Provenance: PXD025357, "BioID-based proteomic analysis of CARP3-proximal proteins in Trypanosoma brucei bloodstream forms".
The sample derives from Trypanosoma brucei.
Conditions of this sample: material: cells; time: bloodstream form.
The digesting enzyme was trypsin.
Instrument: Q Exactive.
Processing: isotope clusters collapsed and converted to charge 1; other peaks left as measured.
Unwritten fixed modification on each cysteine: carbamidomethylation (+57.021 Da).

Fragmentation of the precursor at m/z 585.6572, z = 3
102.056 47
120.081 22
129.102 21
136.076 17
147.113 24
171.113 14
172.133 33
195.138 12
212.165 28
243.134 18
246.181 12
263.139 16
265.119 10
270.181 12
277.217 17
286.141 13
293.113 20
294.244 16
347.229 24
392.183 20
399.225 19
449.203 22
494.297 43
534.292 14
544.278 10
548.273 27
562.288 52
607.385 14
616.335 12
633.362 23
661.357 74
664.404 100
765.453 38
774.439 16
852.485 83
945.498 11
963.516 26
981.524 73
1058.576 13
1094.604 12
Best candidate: LGVEYVIESTGLFTVK (almost certain)
Calculated monoisotopic mass: 1753.9502 Da; Error: -0.2 ppm; Backbone bonds with an ion: 14 of 15; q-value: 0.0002; Observed mass: 1753.950 Da; Stretches of unproven order: L1-G2
Peak labels:
102.056 47 immonium E
120.081 22 immonium F
129.102 21 y1-H2O
136.076 17 immonium Y
147.113 24 y1
171.113 14 b2
172.133 33 ?
195.138 12 ?
212.165 28 ?
243.134 18 int. IE
246.181 12 y2
263.139 16 int. YV
265.119 10 int. EY-CO
270.181 12 b3
277.217 17 ?
286.141 13 int. GVE
293.113 20 int. EY
294.244 16 ?
347.229 24 y3
392.183 20 int. VEY
399.225 19 b4
449.203 22 int. GVEY
494.297 43 y4
534.292 14 a5
544.278 10 b5-H2O
548.273 27 ?
562.288 52 b5
607.385 14 y5
616.335 12 ?
633.362 23 a6
661.357 74 b6
664.404 100 y6
765.453 38 y7
774.439 16 b7
852.485 83 y8
945.498 11 ?
963.516 26 y9-H2O
981.524 73 y9
1058.576 13 ?
1094.604 12 y10